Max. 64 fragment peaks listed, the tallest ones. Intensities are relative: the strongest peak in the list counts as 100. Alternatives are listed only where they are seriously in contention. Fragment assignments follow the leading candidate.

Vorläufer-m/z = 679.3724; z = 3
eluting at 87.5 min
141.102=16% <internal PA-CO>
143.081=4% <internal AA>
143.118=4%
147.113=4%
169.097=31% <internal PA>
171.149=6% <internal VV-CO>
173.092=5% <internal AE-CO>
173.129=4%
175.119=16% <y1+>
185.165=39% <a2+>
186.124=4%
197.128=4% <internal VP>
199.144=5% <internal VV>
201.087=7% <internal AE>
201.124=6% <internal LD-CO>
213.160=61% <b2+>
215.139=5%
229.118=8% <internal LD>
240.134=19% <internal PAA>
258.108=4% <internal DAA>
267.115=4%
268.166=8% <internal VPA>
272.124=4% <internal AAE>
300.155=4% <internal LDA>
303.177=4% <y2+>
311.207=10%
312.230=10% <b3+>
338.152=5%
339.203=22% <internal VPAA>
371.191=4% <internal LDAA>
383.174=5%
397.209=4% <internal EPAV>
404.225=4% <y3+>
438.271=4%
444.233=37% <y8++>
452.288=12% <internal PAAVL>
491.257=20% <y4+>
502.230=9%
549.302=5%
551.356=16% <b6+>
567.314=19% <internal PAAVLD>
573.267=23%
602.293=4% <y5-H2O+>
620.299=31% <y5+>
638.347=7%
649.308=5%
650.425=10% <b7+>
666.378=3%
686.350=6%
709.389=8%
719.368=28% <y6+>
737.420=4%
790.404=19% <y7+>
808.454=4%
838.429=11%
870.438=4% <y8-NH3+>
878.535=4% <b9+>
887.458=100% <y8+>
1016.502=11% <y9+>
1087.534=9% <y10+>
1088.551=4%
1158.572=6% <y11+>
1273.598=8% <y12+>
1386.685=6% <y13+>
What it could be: {"LVVPAAVLDAAEPAVESTQR": "secure, 99%"}
Modified residues: none
Formula: C89H150N24O30
Error: +0.2 ppm
Backbone bonds with an ion: 16 of 19
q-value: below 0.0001
Protein: Flagellar motor switch protein FliM (MXAN_2445, Q1D9K8)
Organism: Myxococcus xanthus
Measured neutral mass: 2035.095 Da
Stretches of unproven order: L1-V2, P4-A6

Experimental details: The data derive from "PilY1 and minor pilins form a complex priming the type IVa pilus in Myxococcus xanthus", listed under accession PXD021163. The biological source of the sample is Myxococcus xanthus DK 1622. Cells lysed in 2% SLS at 95 °C, reduced (TCEP), alkylated (iodoacetamide), acetone precipitated, trypsin digested, C18 desalted; nanoLC C18 120 min gradient on Q Exactive Plus, data-dependent MS/MS, label-free quantification (iBAQ). Sample conditions: strain: DK1622 derivative. Peptides were produced with trypsin as the protease.